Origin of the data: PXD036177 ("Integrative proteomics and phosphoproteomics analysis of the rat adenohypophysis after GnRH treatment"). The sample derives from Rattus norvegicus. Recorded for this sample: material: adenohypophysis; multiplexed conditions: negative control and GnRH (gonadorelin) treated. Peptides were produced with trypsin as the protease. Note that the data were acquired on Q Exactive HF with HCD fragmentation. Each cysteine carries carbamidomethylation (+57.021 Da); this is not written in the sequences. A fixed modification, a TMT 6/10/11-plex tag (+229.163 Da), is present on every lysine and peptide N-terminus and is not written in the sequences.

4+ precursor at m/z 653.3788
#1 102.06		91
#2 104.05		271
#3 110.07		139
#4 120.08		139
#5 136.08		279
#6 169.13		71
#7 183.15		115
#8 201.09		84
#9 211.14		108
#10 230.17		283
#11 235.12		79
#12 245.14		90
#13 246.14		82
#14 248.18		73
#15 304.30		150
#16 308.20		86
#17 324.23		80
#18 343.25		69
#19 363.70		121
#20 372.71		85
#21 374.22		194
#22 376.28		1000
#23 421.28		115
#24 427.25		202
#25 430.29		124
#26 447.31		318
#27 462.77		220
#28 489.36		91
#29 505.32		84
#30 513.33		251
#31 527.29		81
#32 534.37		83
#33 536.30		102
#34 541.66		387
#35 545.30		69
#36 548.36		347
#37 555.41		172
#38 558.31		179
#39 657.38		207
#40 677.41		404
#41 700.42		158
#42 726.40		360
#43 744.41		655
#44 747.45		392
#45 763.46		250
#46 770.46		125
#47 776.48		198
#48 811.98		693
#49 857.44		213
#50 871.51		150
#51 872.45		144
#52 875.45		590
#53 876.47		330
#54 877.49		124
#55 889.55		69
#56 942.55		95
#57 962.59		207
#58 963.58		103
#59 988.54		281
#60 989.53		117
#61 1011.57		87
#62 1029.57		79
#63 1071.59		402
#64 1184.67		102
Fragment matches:
376.28: y1+
811.98: y12++
744.41: b5+
875.45: b6+
1071.59: y7-H2O+
747.45: y4+
541.66: y12+++
726.40: b5-H2O+
230.17: whole tag
988.54: b7+
104.05: M immonium
513.33: y2+
763.46: y11++
857.44: b6-H2O+
657.38: b4+
374.22: y4++
558.31: b3+
110.07: H immonium
183.15: IP-CO internal
421.28: IPPL internal
211.14: IP internal
536.30: y7-H2O++
1184.67: y8-H2O+
102.06: E immonium
308.20: IPP internal
201.09: EA internal
534.37: PPLLL internal
324.23: PLL internal
235.12: PH internal
545.30: y7++
First choice: QEAVSMIPPLLLNVEPHHK
P(correct): 0.99
Runners-up: none close
Bonds covered: 10 of 18
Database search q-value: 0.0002
Protein: tRNA (cytosine(34)-C(5))-methyltransferase (Nsun2, D4A3S8)
Location: 186-204
Taxon: Rattus norvegicus
Measured neutral mass: 2609.486 Da